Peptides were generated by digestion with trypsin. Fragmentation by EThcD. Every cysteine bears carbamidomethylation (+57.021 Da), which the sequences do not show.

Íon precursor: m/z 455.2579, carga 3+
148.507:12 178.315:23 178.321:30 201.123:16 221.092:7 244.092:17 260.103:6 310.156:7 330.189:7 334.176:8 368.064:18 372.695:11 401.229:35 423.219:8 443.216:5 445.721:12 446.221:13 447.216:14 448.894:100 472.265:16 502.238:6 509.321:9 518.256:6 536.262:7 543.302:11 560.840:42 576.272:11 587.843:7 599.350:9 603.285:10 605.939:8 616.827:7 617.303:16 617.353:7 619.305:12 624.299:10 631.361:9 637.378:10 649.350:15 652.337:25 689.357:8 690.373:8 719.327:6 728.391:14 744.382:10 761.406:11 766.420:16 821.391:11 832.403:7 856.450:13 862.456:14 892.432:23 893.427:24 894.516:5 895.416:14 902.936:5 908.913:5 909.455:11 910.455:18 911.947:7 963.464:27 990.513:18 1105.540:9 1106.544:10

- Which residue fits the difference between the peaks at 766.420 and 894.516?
  It works out to 128.096, which fits lysine (K) (residue mass 128.095).

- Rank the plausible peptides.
  NEPLKEQAPPLK
Probability correct: 0.99

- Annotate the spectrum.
  * 560.840 = y10++
* 509.321 = z5
* 637.378 = z6 +Q
* 766.420 = z7 +E
* 894.516 = z8 +K
* 617.353 = z11++ +EPL
* 244.092 = b2 +NE
* 910.455 = b8
* 599.350 = c5
* 728.391 = c6 +E
* 856.450 = c7 +Q
* 893.427 = b8-NH3
* 447.216 = b8-NH3++